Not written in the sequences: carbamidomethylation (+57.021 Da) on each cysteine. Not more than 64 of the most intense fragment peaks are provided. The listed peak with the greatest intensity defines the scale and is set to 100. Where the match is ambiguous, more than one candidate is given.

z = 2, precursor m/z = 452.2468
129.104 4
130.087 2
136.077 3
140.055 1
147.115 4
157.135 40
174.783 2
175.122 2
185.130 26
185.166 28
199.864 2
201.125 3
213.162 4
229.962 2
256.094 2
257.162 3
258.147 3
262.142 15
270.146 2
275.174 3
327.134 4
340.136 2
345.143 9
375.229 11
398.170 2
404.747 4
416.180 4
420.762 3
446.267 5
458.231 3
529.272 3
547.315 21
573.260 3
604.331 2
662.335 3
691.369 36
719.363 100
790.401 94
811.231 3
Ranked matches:
1) IAGDTALDK, 0.99
Mods: none | Formula: C38H66N10O15 | Backbone bonds with an ion: 8 of 8 | Protein: Calcium/calmodulin-dependent protein kinase type 1 (CAMK1, Q14012) | Stretches of unproven order: none
Fragment ions:
147.115 y1 +K
262.142 y2 +D
375.229 y3 +L
446.267 y4 +A
547.315 y5 +T
662.335 y6 +D
719.363 y7 +G
790.401 y8 +A
185.130 b2 +IA
458.231 b5 +GDT
529.272 b6 +A
129.104 y1-18
130.087 y1-17
157.135 a2
345.143 internal AGDT

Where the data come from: Taxonomy: Homo sapiens. The fragments were produced by HCD.